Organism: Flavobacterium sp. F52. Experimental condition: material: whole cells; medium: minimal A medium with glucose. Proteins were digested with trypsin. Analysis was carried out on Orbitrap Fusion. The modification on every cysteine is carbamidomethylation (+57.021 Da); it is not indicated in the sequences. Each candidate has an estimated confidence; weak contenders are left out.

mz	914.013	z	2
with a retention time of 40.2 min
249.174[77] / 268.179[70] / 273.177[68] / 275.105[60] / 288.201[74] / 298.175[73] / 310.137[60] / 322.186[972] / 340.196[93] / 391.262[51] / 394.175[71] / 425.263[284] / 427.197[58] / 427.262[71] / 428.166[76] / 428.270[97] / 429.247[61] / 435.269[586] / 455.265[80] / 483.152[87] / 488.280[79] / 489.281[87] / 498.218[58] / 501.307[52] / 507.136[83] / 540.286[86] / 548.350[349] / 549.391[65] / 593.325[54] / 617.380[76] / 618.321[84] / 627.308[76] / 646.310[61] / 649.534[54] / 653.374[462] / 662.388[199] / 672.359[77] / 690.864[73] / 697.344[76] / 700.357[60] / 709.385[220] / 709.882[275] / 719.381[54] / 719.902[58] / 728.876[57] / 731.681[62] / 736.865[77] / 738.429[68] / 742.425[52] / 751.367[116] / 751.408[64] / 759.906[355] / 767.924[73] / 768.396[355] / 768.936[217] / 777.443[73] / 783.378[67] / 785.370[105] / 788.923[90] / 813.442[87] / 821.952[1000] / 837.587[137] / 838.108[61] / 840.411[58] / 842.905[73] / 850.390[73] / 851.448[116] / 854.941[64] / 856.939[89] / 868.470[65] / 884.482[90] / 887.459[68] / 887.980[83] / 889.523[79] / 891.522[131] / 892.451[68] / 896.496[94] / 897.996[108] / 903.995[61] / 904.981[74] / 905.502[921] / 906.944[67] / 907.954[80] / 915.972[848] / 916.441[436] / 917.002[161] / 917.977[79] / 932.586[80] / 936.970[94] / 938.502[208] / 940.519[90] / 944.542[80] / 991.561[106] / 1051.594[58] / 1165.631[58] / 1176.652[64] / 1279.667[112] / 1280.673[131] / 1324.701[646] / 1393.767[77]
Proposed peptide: AIHILNNLAVDLDHLR
Chance of being right: 0.99
PTMs: none
Intensity explained: 41%
Cleavages seen: 12 of 15
Observed mass: 1826.011 Da
Order taken from the database: A1-I2, A9-V10, L15-R16
Explained peaks:
* 288.201 = y2
* 322.186 = b3
* 425.263 = y3
* 435.269 = b4
* 540.286 = y4
* 548.350 = b5
* 653.374 = y5
* 662.388 = b6
* 751.367 = y6-NH3
* 768.396 = y6
* 813.442 = y14-NH3(2+)
* 821.952 = y14(2+)
* 889.523 = b8
* 905.502 = precursor-NH3(2+)
* 938.502 = y8
* 1051.594 = y9
* 1165.631 = y10
* 1279.667 = y11
* 1280.673 = y11 isotope